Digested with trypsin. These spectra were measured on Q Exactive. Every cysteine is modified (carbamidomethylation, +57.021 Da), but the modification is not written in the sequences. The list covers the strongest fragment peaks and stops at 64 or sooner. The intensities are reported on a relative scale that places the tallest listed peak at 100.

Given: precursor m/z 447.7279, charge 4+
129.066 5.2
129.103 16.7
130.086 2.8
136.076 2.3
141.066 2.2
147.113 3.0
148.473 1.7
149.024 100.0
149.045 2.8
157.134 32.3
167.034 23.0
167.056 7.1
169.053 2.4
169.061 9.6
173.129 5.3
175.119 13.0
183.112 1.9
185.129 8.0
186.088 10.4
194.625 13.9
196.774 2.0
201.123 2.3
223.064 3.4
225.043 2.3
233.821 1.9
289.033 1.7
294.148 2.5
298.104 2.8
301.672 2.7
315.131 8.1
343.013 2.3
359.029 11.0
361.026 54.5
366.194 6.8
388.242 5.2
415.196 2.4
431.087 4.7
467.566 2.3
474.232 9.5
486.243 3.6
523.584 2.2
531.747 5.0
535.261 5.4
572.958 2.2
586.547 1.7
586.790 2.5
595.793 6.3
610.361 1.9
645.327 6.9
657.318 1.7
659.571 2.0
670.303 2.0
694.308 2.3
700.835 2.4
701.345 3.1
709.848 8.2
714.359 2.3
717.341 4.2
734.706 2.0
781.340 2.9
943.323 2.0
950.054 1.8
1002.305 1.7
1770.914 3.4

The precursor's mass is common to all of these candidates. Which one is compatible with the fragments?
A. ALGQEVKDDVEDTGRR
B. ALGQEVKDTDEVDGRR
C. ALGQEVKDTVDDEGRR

ALGQEVKDTDEVDGRR, choice B. b and y ions that find a matching peak: 13 for A, 15 for B and 13 for C.

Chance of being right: 0.99
Peak assignments:
y3+++: 130.086
a2: 157.134
y1: 175.119
b2: 185.129
y3++: 194.625
y5++: 301.672
internal GQE: 315.131
y6++: 366.194
y3: 388.242
y7-NH3++: 415.196
y8++: 474.232
y4-NH3: 486.243
y9++: 531.747
y14+++: 535.261
y15+++: 572.958
y10-H2O++: 586.790
y10++: 595.793
y11++: 645.327
b13++: 700.835
y12++: 709.848
y6-NH3: 714.359